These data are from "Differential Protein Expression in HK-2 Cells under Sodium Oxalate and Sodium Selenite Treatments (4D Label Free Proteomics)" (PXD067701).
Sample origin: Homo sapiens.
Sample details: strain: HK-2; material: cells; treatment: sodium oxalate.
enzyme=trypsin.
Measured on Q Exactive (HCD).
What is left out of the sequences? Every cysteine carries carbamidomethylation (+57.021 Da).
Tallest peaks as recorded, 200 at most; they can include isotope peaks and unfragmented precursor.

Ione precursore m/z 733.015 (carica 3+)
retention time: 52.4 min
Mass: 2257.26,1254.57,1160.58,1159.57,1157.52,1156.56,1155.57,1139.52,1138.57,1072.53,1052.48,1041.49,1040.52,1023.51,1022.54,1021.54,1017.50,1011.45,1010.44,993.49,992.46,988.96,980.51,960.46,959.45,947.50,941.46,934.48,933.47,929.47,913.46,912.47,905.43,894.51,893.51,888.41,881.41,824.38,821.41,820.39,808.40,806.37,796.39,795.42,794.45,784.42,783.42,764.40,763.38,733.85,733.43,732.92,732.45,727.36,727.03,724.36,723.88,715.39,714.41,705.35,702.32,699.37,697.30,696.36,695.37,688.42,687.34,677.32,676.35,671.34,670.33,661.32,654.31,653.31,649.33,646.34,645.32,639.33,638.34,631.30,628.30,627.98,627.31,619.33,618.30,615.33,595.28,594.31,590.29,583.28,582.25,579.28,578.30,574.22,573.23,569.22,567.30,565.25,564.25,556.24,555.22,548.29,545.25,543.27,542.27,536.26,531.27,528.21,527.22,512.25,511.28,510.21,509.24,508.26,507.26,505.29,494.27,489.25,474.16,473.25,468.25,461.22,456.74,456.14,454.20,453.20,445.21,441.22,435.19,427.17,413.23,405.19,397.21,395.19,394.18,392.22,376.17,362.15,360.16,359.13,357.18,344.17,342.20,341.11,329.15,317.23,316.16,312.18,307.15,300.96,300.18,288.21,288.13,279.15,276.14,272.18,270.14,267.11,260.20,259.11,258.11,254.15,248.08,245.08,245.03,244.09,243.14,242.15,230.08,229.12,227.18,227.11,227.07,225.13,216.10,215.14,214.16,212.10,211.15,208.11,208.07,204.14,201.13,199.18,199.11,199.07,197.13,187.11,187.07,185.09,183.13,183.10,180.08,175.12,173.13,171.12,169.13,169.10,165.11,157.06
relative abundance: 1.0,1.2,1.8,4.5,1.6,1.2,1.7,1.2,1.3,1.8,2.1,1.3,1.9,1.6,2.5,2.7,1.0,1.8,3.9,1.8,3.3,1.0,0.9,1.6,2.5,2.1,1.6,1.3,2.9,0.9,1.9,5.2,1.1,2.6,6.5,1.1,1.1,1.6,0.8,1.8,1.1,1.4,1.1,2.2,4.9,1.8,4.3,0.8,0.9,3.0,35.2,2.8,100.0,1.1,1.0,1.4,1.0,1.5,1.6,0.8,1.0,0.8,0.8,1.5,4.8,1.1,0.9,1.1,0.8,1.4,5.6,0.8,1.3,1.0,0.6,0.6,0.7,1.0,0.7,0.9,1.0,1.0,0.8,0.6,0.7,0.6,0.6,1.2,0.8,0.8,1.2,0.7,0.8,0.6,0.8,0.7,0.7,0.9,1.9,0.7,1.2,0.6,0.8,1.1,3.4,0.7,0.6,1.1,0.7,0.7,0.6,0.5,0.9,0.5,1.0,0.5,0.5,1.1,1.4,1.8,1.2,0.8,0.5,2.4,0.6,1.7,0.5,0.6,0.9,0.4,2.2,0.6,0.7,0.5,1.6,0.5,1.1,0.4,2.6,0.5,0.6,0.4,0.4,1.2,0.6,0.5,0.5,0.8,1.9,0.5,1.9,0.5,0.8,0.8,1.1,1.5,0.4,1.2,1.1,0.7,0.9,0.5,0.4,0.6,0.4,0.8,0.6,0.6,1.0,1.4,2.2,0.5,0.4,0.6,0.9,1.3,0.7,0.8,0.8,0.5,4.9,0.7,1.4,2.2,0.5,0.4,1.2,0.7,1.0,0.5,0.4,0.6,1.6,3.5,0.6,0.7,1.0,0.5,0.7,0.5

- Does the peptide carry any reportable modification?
  No reportable modification.

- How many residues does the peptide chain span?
  Length: 17 residues.

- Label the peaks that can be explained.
  m/z 175.12: y1
m/z 312.18: y2
m/z 413.23: y3
m/z 542.27: y4
m/z 670.33: y5
m/z 783.42: y6
m/z 392.22: y6 2+
m/z 912.47: y7
m/z 456.74: y7 2+
m/z 1040.52: y8
m/z 594.31: y9 2+
m/z 687.34: y11 2+
m/z 808.40: y13 2+
m/z 941.46: y15 2+
m/z 453.20: b3
m/z 582.25: b4
m/z 824.38: b6
m/z 1010.44: b8
m/z 1157.52: b9
m/z 653.31: y5-NH3
m/z 1023.51: y8-NH3
m/z 512.25: y8-NH3 2+
m/z 435.19: b3-H2O
m/z 677.32: b5-H2O
m/z 806.37: b6-H2O
m/z 288.13: a2
m/z 543.27: y4 isotope
m/z 671.34: y5 isotope
m/z 784.42: y6 isotope

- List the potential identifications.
  EWHELEGEFQELQETHR (99%)

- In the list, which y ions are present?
  y1, y2, y3, y4, y5, y6, y7, y8, y9, y11, y13 and y15.

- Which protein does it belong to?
  Transmembrane protein 120B (TMEM120B, A0PK00), residues 11 to 27.

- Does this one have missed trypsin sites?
  None.